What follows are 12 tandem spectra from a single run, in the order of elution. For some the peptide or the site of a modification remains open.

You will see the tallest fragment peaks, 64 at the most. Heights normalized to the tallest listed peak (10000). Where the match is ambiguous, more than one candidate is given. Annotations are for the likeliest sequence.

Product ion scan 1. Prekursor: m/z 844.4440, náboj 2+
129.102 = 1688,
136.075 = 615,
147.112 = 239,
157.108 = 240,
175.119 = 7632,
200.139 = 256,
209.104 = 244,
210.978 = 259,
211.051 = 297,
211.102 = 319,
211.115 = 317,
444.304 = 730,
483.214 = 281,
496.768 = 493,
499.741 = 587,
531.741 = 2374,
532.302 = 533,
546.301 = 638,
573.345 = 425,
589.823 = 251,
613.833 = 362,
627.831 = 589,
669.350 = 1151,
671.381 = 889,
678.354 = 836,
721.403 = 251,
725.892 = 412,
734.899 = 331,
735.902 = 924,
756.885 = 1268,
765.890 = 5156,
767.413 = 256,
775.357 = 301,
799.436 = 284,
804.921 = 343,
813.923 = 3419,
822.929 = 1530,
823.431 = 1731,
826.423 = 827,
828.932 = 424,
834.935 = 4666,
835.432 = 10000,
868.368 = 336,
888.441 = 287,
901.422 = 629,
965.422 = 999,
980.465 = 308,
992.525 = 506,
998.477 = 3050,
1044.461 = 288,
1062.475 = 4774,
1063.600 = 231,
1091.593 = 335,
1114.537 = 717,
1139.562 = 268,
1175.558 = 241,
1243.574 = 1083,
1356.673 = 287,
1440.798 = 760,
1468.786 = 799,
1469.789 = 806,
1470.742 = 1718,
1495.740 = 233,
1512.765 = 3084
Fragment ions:
175.119: y1 +R
444.304: y3 +IR
573.345: y4 +E
799.436: y6 +PE
671.381: y11 2+
735.902: y12 2+ +E
775.357: b7
888.441: b8 +L
1114.537: b10 +PE
1243.574: b11 +E
1356.673: b12 +I
1512.765: b13 +R
756.885: b13 2+
157.108: y1-H2O
1495.740: b13-NH3
834.935: p-H2O 2+
835.432: p-NH3 2+
Candidate sequences:
  SEESVSRLPEEIRR at M+1 [99%]

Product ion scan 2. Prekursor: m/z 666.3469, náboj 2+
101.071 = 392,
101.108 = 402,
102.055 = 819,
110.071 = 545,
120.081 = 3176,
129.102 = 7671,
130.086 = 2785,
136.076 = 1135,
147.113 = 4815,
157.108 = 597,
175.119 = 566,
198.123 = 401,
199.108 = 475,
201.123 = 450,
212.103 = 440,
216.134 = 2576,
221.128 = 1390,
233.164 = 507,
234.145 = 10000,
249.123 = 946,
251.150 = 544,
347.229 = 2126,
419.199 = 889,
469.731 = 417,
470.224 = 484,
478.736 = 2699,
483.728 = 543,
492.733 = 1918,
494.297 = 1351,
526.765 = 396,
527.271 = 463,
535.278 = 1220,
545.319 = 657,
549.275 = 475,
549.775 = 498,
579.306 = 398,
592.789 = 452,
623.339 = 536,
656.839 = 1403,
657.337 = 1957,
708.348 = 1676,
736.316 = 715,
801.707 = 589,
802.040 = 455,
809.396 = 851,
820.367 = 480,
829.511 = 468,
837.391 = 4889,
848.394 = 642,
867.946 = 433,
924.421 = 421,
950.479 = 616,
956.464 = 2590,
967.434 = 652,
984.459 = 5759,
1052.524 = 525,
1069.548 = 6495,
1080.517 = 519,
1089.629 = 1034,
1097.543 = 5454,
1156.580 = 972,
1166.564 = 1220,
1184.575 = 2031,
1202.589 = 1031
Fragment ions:
147.113: y1 +K
234.145: y2 +S
347.229: y3 +L
494.297: y4 +F
623.339: y5 +E
579.306: b4
708.348: b5 +E
837.391: b6 +E
419.199: b6 2+
984.459: b7 +F
492.733: b7 2+
1097.543: b8 +L
549.275: b8 2+
1184.575: b9 +S
592.789: b9 2+
129.102: y1-H2O
130.086: y1-NH3
216.134: y2-H2O
1156.580: y9-H2O
820.367: b6-NH3
967.434: b7-NH3
483.728: b7-H2O 2+
1080.517: b8-NH3
1166.564: b9-H2O
809.396: a6
956.464: a7
1069.548: a8
656.839: p-H2O 2+
657.337: p-NH3 2+
201.123: int LS
101.108: immonium K
102.055: immonium E
120.081: immonium F
136.076: immonium Y
549.775: b8 2+ isotope
Candidate sequences:
  RKMYEEFLSK at M+1 [99%]

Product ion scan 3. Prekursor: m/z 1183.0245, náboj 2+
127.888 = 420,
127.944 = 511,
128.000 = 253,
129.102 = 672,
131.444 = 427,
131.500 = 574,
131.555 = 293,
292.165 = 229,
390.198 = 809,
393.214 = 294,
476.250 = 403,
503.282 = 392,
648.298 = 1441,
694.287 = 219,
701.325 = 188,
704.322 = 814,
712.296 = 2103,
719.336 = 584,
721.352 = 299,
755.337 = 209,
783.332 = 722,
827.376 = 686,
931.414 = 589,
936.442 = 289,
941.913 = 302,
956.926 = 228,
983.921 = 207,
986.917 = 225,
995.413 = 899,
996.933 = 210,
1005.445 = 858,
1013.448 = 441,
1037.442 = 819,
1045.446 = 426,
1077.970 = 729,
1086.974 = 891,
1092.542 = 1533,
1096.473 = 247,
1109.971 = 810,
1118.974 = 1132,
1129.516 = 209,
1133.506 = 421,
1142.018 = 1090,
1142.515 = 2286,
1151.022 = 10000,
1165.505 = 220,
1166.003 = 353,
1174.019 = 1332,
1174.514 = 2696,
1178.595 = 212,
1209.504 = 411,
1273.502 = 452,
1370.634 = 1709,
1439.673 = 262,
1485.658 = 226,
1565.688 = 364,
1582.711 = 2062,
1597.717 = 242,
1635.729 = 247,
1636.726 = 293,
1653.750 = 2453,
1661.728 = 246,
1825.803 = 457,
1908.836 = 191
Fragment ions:
390.198: y3 +NEK
503.282: y4 +L
721.352: y5 +W(diox)
936.442: y7 +SQ
1092.542: y8 +R
1370.634: y10 +YD
1485.658: y11 +D
1582.711: y12 +P
1653.750: y13 +A
827.376: y13 2+
1825.803: y15 +GD
986.917: y16 2+ +M(ox)
1037.442: y17 2+ +T
1118.974: y18 2+ +Y
292.165: b2 +KY
393.214: b3 +T
712.296: b6 +M(ox)GD
783.332: b7 +A
995.413: b9 +PD
1273.502: b11 +YD
1045.446: b17 2+
1109.971: b18 2+ +E
129.102: y1-H2O
704.322: y5-NH3
1565.688: y12-NH3
1635.729: y13-H2O
1636.726: y13-NH3
1908.836: y16-CH4SO
1005.445: y17-CH4SO 2+
1086.974: y18-CH4SO 2+
476.250: b4-CH4SO
648.298: b6-CH4SO
694.287: b6-H2O
719.336: b7-CH4SO
931.414: b9-CH4SO
1209.504: b11-CH4SO
755.337: a7
1151.022: p-CH4SO 2+
1174.019: p-H2O 2+
1174.514: p-NH3 2+
Candidate sequences:
  KYTM(ox)GDAPDYDRSQW(diox)LNEK [90%]

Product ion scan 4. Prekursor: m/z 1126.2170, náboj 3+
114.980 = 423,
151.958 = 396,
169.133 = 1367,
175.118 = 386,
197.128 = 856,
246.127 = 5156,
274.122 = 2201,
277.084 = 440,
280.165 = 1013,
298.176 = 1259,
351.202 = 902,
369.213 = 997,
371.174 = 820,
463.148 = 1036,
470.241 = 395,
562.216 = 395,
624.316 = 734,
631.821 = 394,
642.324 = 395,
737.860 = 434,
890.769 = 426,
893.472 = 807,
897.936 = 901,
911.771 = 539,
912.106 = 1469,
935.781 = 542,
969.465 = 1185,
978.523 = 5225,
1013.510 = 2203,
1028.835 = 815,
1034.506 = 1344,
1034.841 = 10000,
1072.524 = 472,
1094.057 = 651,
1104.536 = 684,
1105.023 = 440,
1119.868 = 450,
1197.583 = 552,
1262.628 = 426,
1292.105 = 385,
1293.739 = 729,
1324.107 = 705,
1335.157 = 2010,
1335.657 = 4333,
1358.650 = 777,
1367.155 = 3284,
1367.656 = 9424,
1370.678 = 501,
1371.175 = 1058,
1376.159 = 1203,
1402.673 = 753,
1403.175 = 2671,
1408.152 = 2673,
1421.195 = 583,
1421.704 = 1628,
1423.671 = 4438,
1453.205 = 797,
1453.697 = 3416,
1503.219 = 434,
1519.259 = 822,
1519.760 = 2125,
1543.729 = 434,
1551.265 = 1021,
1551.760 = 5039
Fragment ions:
175.118: y1 +R
1262.628: y10
631.821: y10 2+
737.860: y12 2+ +PD
1104.536: y19 2+
1367.155: y24 2+
1402.673: y25 2+ +A
1453.205: y26 2+ +T
1551.265: y28 2+ +PV
1034.506: y28 3+
274.122: b2 +C(cam)L
371.174: b3 +P
470.241: b4 +V
642.324: b6 +TA
1072.524: y19-CH4SO 2+
1335.157: y24-CH4SO 2+
1358.650: y24-NH3 2+
1370.678: y25-CH4SO 2+
1421.195: y26-CH4SO 2+
1519.259: y28-CH4SO 2+
624.316: b6-H2O
246.127: a2
1119.868: p-NH3 3+
1034.841: y28 3+ isotope
1335.657: y24-CH4SO 2+ isotope
1367.656: y24 2+ isotope
1371.175: y25-CH4SO 2+ isotope
1403.175: y25 2+ isotope
1421.704: y26-CH4SO 2+ isotope
1453.697: y26 2+ isotope
1519.760: y28-CH4SO 2+ isotope
1551.760: y28 2+ isotope
Candidate sequences:
  C(cam)LPVTAPENGKIVSSAM(ox)EPDREYHFGQAVR at M+2 [80%]
  C(cam)LPVTAPEN(deam)GKIVSSAM(ox)EPDREYHFGQAVR at M+1 [10%]

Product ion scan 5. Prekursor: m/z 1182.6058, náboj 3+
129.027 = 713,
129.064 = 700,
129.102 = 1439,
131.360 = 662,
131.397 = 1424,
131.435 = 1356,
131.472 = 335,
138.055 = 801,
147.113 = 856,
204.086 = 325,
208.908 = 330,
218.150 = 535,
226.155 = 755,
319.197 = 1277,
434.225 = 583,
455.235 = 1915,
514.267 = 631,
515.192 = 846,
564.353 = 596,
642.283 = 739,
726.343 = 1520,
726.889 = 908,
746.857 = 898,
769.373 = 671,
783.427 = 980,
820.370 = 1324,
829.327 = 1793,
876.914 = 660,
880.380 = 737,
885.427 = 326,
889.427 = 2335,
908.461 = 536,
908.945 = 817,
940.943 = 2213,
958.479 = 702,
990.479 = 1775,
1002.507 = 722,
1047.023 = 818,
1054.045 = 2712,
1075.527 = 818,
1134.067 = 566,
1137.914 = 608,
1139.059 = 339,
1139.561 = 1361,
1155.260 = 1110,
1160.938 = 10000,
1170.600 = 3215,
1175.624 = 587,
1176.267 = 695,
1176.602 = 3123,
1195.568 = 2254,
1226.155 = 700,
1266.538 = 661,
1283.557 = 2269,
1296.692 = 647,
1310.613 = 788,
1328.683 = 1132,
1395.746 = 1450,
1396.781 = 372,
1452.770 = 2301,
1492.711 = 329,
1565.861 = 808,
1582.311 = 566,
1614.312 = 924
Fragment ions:
147.113: y1 +K
218.150: y2 +A
319.197: y3 +T
434.225: y4 +D
889.427: y9
1002.507: y10 +L
1170.600: y12 +PA
1395.746: y14 +PK
1452.770: y15 +G
726.889: y15 2+
1565.861: y16 +L
783.427: y16 2+
1175.624: y23 2+
908.461: b8
1195.568: b11 +GTE
1492.711: b14 +PEA
746.857: b14 2+
820.370: b15 2+ +M(ox)
876.914: b16 2+ +L
940.943: b17 2+ +Q
990.479: b18 2+ +V
1047.023: b19 2+ +L
1075.527: b20 2+ +G
1328.683: b25 2+
129.102: y1-H2O
1160.938: p-CH4SO 3+
1176.267: p-H2O 3+
1176.602: p-NH3 3+
129.064: int AG
226.155: int PK
Candidate sequences:
  ARVHVSEEGTEPEAM(ox)LQVLGPKPALPAGTEDTAK at M+1 [90%]

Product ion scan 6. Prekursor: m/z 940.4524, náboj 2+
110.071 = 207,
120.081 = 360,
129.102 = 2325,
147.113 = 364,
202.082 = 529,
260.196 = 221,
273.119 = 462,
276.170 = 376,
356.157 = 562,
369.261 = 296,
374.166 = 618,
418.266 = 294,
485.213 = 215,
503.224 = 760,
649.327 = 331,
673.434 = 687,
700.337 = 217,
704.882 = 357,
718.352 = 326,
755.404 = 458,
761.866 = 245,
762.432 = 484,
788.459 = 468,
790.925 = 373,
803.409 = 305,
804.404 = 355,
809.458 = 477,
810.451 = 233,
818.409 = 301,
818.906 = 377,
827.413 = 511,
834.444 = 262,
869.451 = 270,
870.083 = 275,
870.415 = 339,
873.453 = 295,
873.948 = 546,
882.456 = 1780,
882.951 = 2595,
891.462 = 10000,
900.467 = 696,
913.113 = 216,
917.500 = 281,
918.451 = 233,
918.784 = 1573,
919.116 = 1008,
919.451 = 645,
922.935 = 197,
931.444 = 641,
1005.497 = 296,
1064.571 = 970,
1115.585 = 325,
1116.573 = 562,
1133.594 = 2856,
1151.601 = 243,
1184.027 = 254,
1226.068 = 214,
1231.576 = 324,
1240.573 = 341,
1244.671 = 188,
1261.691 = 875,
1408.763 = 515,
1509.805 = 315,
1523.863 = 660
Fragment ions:
147.113: y1 +K
260.196: y2 +I
418.266: y4 +GT
673.434: y6 +RV
788.459: y7 +D
917.500: y8 +E
1064.571: y9 +F
1231.576: y10 +S(ph)
202.082: b2 +NS
273.119: b3 +A
374.166: b4 +T
649.327: b6 +FK
129.102: y1-H2O
900.467: y8-NH3
1133.594: y10-H3PO4
1261.691: y11-H3PO4
1408.763: y12-H3PO4
704.882: y12-H3PO4 2+
1509.805: y13-H3PO4
755.404: y13-H3PO4 2+
790.925: y14-H3PO4 2+
834.444: y15-H3PO4 2+
356.157: b4-H2O
503.224: b5-H2O
718.352: b7-H3PO4
761.866: b14-H3PO4 2+
818.409: b15-H3PO4 2+
891.462: p-H3PO4 2+
931.444: p-H2O 2+
276.170: int FK
120.081: immonium F
818.906: b15-H3PO4 2+ isotope
Candidate sequences:
  NSATFKS(ph)FEDRVGTIK [99%]

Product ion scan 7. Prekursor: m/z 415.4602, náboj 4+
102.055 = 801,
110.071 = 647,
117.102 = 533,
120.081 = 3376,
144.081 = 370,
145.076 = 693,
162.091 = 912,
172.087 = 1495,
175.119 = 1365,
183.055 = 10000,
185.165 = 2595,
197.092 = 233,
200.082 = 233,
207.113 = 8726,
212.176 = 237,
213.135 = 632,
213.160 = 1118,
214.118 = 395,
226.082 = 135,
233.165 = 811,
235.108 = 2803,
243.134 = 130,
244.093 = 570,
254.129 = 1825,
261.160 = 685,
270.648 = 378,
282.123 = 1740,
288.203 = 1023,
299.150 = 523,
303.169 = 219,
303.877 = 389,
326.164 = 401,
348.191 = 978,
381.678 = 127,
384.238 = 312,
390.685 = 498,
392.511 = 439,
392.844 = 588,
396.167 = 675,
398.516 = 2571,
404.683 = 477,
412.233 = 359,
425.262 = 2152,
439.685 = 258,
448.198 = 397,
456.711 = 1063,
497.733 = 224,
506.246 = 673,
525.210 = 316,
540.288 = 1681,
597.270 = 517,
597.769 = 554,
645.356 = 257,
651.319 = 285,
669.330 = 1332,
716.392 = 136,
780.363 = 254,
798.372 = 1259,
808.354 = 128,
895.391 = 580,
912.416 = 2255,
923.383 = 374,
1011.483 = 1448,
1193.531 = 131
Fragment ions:
175.119: y1 +R
288.203: y2 +L
425.262: y3 +H
213.135: y3 2+
540.288: y4 +D
270.648: y4 2+
669.330: y5 +E
798.372: y6 +E
912.416: y7 +N
456.711: y7 2+
1011.483: y8 +V
506.246: y8 2+
651.319: y5-H2O
326.164: y5-H2O 2+
780.363: y6-H2O
390.685: y6-H2O 2+
895.391: y7-NH3
448.198: y7-NH3 2+
497.733: y8-NH3 2+
102.055: immonium E
110.071: immonium H
120.081: immonium F
Candidate sequences:
  TFLVWVNEEDHLR at M+1 [90%]

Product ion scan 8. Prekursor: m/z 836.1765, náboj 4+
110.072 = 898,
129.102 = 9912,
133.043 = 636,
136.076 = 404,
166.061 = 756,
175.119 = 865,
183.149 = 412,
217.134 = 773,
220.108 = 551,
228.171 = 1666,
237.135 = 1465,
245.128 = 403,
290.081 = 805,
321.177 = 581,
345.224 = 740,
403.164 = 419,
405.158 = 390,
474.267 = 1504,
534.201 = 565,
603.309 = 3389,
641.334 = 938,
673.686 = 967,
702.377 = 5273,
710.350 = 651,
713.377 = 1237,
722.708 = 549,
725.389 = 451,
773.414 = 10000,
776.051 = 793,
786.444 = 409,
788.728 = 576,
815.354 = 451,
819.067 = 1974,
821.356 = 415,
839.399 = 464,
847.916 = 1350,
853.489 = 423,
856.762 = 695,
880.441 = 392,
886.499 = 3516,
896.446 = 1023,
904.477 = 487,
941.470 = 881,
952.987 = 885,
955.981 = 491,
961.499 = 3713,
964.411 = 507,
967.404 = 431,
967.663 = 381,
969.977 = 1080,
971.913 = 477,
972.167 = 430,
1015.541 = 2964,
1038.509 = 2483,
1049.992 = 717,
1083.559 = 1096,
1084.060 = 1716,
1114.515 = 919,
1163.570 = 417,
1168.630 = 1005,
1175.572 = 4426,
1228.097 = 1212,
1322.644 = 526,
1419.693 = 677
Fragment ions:
175.119: y1 +R
345.224: y3 +AV
474.267: y4 +E
603.309: y5 +E
702.377: y6 +V
773.414: y7 +A
886.499: y8 +I
1015.541: y9 +E
1175.572: y10 +C(cam)
1322.644: y11 +F
1419.693: y12 +P
710.350: y12 2+
1038.509: y28 3+
228.171: b2 +VK
853.489: b8
1168.630: b11 +VTD
904.477: b17 2+
961.499: b18 2+ +N
641.334: b18 3+
673.686: b19 3+ +P
1083.559: b20 2+ +F
722.708: b20 3+
1163.570: b21 2+ +C(cam)
776.051: b21 3+
1228.097: b22 2+ +E
819.067: b22 3+
856.762: b23 3+ +I
880.441: b24 3+ +A
952.987: b18-NH3 2+
217.134: int PF-CO
245.128: int PF
290.081: int C(cam)E
403.164: int C(cam)EI
405.158: int PFC(cam)
534.201: int PFC(cam)E
110.072: immonium H
133.043: immonium C(cam)
1084.060: b20 2+ isotope
Candidate sequences:
  VKPDRTGVVTDGVKHSMNPFC(cam)EIAVEEAVR at M+1 [99%]

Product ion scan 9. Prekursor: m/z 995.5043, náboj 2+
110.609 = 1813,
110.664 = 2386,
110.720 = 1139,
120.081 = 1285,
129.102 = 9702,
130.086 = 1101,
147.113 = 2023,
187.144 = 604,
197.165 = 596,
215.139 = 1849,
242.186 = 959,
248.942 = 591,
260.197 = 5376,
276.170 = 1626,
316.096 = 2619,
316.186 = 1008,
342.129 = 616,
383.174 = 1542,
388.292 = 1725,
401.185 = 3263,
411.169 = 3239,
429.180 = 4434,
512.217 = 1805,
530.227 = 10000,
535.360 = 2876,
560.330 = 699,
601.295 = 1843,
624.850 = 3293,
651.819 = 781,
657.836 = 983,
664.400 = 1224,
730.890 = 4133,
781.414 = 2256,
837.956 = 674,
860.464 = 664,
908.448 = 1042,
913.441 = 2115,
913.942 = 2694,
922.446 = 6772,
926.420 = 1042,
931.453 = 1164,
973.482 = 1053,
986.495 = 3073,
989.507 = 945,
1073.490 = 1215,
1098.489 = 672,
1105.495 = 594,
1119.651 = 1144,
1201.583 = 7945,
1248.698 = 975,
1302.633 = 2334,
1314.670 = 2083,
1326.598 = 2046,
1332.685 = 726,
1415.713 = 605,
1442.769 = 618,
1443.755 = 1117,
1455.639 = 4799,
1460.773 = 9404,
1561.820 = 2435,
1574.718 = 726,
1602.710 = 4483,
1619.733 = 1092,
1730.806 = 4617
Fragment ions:
147.113: y1 +K
260.197: y2 +L
388.292: y3 +K
535.360: y4 +F
664.400: y5 +E
1119.651: y9
560.330: y9 2+
1248.698: y10 +E
624.850: y10 2+
1460.773: y12 +PD
730.890: y12 2+
1561.820: y13 +T
781.414: y13 2+
837.956: y14 2+ +I
316.096: b3 +C(pyrocam)AT
429.180: b4 +I
530.227: b5 +T
1098.489: b10
1326.598: b12 +VE
1455.639: b13 +E
1602.710: b14 +F
1730.806: b15 +K
922.446: b16 2+ +L
129.102: y1-H2O
130.086: y1-NH3
242.186: y2-H2O
1442.769: y12-H2O
1443.755: y12-NH3
411.169: b4-H2O
512.217: b5-H2O
913.441: b16-H2O 2+
913.942: b16-NH3 2+
401.185: a4
1574.718: a14
986.495: p-H2O 2+
187.144: int TI-CO
215.139: int TI
276.170: int FK
316.186: int TIT
342.129: int PDE
120.081: immonium F
Candidate sequences:
  C(pyrocam)ATITPDEARVEEFKLK [70%]

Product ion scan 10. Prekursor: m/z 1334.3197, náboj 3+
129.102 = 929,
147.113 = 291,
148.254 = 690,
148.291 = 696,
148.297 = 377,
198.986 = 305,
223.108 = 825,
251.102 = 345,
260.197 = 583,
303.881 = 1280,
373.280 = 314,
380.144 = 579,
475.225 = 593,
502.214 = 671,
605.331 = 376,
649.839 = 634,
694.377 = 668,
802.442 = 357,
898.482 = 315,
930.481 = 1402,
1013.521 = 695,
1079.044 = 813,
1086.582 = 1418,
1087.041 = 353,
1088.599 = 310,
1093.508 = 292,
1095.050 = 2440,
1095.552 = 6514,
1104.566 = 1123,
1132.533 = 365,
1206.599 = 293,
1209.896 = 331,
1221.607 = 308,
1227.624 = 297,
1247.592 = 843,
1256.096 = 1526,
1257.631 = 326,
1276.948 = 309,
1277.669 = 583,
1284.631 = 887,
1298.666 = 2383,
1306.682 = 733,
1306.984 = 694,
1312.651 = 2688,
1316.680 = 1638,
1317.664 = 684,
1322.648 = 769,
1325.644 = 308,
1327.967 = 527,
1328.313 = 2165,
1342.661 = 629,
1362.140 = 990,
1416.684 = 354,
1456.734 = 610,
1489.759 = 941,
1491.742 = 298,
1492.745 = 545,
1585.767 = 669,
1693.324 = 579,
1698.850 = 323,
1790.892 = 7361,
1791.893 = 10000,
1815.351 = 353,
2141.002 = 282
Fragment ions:
147.113: y1 +K
260.197: y2 +I
373.280: y3 +L
1277.669: y11
1489.759: y13 +PD
930.481: y16 2+ +VRD
1491.742: y26 2+
1693.324: y30 2+
502.214: b5
1416.684: b14
2141.002: b20
1256.096: b23 2+ +VRD
1362.140: b25 2+ +PD
129.102: y1-H2O
898.482: y16-CH4SO 2+
1247.592: b23-NH3 2+
1312.651: p-CH4SO 3+
1327.967: p-H2O 3+
1328.313: p-NH3 3+
Candidate sequences:
  ATAEQ(deam)ISSQTGNKVHAIQC(cam)DVRDPDM(ox)VQNTVSELIK at M+1 [90%]

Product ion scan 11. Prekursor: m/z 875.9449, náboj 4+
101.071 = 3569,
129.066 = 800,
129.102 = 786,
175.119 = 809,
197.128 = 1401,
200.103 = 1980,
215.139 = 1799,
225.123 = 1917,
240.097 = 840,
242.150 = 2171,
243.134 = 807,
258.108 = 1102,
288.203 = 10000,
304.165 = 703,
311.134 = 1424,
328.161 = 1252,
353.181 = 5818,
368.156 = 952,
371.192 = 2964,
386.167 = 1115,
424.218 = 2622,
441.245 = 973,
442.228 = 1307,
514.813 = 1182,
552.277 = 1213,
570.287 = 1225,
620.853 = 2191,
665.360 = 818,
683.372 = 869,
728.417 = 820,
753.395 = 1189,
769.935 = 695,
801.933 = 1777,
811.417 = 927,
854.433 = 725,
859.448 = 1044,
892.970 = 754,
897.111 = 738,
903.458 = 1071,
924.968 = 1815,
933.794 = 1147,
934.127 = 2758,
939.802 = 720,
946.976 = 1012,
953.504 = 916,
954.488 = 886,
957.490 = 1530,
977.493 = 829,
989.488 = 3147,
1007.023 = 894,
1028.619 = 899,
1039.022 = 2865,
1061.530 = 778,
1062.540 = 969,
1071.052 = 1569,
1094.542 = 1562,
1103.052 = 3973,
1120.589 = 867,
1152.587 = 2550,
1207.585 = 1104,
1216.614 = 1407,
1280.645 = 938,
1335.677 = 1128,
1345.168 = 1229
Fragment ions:
175.119: y1 +R
288.203: y2 +I
1028.619: y9
514.813: y9 2+
620.853: y11 2+ +PD
728.417: y13 2+ +SK
801.933: y14 2+ +M(ox)
859.448: y15 2+ +D
924.968: y16 2+ +M
989.488: y17 2+ +E
1039.022: y18 2+ +V
1103.052: y19 2+ +Q
1152.587: y20 2+ +V
1216.614: y21 2+ +Q
1280.645: y22 2+ +Q
1345.168: y23 2+ +E
897.111: y23 3+
939.802: y24 3+ +Q
977.493: y25 3+ +L
243.134: b2 +EL
371.192: b3 +Q
442.228: b4 +A
570.287: b5 +Q
683.372: b6 +L
769.935: y14-CH4SO 2+
892.970: y16-CH4SO 2+
957.490: y17-CH4SO 2+
1007.023: y18-CH4SO 2+
1071.052: y19-CH4SO 2+
1094.542: y19-NH3 2+
1120.589: y20-CH4SO 2+
225.123: b2-H2O
353.181: b3-H2O
424.218: b4-H2O
552.277: b5-H2O
665.360: b6-H2O
215.139: a2
200.103: int QA
240.097: int QE-H2O
242.150: int LQ
258.108: int QE
328.161: int QAQ
368.156: int QEQ-H2O
386.167: int QEQ
441.245: int LQAQ
101.071: immonium Q
Candidate sequences:
  ELQAQLQEQQVQVEMDM(ox)SKPDLTAALRDIR at M+1 [99%]

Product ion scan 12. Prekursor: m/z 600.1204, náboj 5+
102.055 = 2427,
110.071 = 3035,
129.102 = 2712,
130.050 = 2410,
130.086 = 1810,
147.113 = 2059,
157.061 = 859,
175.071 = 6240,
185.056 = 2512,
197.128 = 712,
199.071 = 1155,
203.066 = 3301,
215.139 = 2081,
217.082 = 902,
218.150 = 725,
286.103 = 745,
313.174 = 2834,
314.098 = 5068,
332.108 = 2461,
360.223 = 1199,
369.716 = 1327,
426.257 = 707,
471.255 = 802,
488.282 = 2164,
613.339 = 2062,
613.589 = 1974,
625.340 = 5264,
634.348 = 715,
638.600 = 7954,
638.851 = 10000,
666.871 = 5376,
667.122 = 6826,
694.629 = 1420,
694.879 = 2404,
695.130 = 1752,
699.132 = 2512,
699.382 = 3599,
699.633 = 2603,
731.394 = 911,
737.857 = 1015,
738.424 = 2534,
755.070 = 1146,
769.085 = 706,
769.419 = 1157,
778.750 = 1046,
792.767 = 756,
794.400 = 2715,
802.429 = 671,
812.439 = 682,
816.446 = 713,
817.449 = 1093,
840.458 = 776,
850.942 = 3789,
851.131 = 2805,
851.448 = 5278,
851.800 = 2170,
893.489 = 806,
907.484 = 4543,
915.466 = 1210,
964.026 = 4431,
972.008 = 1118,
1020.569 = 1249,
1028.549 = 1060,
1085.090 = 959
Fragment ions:
147.113: y1 +K
218.150: y2 +A
360.223: y4 +AA
488.282: y5 +Q
625.340: y6 +H
313.174: y6 2+
738.424: y7 +L
369.716: y7 2+
426.257: y8 2+ +L
817.449: y22 3+
851.131: y23 3+ +T
203.066: b2 +DS
332.108: b3 +E
129.102: y1-H2O
130.086: y1-NH3
471.255: y5-NH3
185.056: b2-H2O
314.098: b3-H2O
175.071: a2
102.055: immonium E
110.071: immonium H
Candidate sequences:
  DSEITSTRDELLSARDEILLLHQAAAK at M+1 [90%]

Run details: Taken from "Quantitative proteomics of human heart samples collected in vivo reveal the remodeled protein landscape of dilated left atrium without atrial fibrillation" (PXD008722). Organism(s): Homo sapiens. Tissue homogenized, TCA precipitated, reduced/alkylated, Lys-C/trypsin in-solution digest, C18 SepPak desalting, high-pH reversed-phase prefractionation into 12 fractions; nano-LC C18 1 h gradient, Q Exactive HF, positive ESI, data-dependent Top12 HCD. Sample conditions: material: right atrium biopsy; clinical group: mitral valve regurgitation; fraction: 8. Proteins were proteolysed with trypsin. Precursors were fragmented using HCD.